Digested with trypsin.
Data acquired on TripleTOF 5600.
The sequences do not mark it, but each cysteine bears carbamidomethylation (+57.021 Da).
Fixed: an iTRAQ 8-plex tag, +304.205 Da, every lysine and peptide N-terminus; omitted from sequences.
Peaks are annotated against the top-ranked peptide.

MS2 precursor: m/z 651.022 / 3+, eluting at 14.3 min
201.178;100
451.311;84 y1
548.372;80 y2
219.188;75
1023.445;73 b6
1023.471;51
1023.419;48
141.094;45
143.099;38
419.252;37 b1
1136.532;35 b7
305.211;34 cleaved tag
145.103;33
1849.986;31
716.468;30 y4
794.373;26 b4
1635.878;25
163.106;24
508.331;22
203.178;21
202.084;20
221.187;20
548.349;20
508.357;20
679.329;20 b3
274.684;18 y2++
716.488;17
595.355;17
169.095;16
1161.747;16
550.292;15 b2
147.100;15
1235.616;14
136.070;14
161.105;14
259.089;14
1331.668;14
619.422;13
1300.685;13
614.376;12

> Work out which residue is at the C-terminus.
K (lysine).

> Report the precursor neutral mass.
It comes to 1950.044 Da, via (m/z − 1.00728) × 3.

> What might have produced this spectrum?
NMEDNDIVPAPK (prob. 99%)

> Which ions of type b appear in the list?
b1, b2, b3, b4, b6 and b7.